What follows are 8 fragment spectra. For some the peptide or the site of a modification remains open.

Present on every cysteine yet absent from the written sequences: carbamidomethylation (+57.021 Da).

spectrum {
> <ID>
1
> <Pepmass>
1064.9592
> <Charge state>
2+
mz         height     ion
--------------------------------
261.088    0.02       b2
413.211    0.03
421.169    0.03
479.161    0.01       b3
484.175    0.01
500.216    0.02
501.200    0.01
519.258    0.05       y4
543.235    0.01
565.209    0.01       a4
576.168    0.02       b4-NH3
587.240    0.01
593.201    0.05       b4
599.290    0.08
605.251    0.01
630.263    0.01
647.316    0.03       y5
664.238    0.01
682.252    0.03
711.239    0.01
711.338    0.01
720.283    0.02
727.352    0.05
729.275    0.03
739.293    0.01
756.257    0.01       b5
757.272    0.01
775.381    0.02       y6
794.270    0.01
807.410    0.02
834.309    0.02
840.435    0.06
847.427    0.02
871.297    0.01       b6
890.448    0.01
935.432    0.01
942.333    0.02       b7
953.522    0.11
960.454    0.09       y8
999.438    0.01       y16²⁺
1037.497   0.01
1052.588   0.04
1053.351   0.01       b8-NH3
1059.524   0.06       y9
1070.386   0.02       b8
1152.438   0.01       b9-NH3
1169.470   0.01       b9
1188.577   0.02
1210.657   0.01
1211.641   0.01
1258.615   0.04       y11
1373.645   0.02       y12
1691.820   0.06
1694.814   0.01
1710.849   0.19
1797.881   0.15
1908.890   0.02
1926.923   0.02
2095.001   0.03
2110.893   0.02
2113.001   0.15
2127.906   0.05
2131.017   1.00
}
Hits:
- MEW[Dioxidation]NYDAQVNAQQWADK | high, 90%
Monoisotopic mass: 2127.8956 Da; Explained intensity: 18%; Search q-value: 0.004; From protein: Cysteine-rich secretory protein 1 (Crisp1, Q03401)

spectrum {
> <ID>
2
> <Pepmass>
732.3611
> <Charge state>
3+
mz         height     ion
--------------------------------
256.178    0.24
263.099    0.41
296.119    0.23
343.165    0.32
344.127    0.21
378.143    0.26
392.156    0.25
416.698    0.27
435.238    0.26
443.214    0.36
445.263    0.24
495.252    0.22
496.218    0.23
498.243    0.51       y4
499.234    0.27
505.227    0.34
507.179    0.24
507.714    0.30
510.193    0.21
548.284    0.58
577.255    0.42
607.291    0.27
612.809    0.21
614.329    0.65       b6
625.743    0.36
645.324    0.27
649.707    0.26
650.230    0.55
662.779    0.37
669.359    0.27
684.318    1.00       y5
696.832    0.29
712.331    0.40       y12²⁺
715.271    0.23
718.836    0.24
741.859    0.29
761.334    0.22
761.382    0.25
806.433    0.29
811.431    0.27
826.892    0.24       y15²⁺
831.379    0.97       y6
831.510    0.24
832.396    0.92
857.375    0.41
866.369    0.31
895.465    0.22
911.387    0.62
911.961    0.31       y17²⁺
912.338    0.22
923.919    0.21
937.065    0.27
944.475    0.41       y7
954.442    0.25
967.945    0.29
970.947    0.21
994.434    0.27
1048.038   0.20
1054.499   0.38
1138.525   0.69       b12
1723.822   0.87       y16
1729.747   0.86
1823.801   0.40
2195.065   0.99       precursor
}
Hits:
- FPQVAATGD[Dehydrated]GPDIIFWAHDR | very low, 35%
- FPQVAATGDGPD[Dehydrated]IIFWAHDR | very low, 35%
- FPQVAAT[Dehydrated]GDGPDIIFWAHDR | very low, 20%
- something unlisted | very low, 10%
Too few site-determining ions to place the modification firmly.
From protein: Maltose/maltodextrin-binding periplasmic protein (malE, P0AEX9)

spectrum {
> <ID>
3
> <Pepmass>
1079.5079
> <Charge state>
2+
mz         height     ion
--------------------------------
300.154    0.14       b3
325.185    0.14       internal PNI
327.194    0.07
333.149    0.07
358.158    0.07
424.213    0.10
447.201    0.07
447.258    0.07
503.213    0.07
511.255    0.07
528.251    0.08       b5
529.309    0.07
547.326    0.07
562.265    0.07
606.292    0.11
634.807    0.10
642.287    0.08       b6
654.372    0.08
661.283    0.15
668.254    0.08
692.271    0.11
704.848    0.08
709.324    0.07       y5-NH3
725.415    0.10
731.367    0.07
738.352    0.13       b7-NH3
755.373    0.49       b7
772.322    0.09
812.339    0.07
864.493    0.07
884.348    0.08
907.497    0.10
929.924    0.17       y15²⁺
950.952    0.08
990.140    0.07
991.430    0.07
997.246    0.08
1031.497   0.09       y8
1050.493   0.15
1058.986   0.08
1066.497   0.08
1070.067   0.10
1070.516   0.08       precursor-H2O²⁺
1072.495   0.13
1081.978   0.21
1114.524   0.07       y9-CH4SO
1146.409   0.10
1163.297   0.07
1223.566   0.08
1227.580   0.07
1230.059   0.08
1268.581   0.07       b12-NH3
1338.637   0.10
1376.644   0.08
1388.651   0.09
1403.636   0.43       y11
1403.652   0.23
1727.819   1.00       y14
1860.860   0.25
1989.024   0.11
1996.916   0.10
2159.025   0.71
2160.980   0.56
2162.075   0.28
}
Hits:
- GEIMPNIPQM[Oxidation]SAFW[Dioxidation]YAVR | very low, 35%
- something unlisted | moderate, 65%

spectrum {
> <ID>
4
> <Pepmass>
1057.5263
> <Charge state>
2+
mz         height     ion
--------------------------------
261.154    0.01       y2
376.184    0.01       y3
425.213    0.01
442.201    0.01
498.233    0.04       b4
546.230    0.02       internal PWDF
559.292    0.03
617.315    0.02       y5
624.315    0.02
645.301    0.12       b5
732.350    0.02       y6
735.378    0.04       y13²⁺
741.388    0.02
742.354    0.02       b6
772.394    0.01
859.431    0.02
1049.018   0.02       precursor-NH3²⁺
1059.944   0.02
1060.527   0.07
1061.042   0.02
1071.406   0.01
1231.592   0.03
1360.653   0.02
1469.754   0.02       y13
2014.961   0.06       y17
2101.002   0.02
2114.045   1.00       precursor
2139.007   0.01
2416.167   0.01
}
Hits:
- VPWDFPPDTTLLDLQN[Deamidated]NK | high, 85%
- something unlisted | very low, 15%
Monoisotopic mass: 2113.0368 Da; Explained intensity: 81%; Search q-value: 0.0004; From protein: Decorin (Dcn, P28654)

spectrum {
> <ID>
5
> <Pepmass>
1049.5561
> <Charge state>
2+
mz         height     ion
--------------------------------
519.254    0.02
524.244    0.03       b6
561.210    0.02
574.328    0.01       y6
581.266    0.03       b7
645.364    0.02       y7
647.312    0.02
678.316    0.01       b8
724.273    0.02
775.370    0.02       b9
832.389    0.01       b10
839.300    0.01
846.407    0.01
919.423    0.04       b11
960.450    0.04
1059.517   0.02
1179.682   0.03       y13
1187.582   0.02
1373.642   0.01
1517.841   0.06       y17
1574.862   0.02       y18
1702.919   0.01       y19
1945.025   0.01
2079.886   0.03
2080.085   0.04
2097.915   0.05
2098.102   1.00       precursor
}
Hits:
- GPP[Oxidation]GAQGPPGSPGPLGIAGLTGAR | very low, 35%
- something unlisted | moderate, 65%

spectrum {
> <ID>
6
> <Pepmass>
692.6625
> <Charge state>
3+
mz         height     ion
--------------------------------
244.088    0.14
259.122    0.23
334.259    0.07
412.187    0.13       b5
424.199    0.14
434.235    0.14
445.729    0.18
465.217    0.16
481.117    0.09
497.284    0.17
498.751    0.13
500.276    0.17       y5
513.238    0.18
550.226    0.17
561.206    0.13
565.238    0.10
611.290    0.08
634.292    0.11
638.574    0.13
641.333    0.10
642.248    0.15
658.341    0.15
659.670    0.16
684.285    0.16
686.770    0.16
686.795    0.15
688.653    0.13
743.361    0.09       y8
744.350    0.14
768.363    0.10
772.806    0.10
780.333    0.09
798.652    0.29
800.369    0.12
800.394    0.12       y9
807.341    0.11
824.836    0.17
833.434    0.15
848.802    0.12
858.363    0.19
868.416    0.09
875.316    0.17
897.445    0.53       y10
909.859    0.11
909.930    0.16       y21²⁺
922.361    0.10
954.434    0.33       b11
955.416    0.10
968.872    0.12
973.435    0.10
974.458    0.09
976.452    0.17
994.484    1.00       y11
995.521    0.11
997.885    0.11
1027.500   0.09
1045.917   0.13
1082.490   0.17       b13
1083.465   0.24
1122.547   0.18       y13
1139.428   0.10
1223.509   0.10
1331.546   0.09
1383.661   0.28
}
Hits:
- GEAGPP[Oxidation]GPAGFAGPPGADGQPGAK | very low, 30%
- something unlisted | moderate, 70%

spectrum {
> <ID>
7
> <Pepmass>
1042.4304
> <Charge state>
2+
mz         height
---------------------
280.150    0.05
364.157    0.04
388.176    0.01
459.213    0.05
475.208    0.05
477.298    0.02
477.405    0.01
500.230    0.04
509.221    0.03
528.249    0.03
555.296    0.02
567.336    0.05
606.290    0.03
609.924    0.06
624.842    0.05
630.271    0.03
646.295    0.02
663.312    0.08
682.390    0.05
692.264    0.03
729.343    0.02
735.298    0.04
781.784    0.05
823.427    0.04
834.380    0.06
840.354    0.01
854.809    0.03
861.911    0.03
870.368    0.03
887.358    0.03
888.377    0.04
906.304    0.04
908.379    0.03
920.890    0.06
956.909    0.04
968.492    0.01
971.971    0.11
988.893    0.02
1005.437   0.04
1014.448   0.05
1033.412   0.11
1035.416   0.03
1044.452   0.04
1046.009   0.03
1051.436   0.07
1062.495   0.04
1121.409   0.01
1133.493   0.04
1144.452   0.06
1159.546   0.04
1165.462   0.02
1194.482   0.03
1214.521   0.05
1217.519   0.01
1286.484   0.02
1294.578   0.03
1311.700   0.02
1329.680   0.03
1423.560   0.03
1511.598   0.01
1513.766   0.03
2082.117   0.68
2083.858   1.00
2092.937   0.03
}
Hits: no confident match

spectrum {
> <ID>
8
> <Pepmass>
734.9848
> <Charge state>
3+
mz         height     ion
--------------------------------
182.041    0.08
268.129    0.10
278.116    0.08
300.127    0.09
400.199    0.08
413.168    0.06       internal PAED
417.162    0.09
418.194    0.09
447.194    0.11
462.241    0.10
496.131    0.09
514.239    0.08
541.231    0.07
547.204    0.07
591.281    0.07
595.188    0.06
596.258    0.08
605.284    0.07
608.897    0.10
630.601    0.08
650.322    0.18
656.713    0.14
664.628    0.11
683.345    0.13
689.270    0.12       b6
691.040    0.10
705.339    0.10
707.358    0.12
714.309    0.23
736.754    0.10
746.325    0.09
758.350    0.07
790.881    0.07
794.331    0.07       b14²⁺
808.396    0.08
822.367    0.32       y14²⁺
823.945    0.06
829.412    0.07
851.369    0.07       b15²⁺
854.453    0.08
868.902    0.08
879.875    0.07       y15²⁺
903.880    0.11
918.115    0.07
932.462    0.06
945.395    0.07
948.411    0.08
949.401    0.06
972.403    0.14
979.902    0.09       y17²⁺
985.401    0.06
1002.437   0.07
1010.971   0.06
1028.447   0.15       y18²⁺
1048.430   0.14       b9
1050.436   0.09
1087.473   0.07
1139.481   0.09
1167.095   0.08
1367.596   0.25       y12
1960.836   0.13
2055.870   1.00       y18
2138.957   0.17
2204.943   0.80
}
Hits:
- FPAEDEFPDLSSHN[Deamidated]NHM[Oxidation]AK | low, 55%
- FPAEDEFPDLSSHNN[Deamidated]HM[Oxidation]AK | very low, 35%
- something unlisted | very low, 10%
Too few site-determining ions to place the modification firmly.
From protein: Creatine kinase B-type (Ckb, Q04447)

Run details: The biological source of the sample is Mus musculus. Sperm lysed in 8 M urea with protease inhibitors, sonicated, BCA-quantified, trypsin-digested, TMT-labelled; UPLC coupled to timsTOF Pro; MaxQuant search against UniProt mouse. Digested with trypsin. The mass spectrometer used for acquisition was timsTOF Pro. Multiply charged fragments may be listed at their singly charged m/z, since the data were charge-deconvoluted.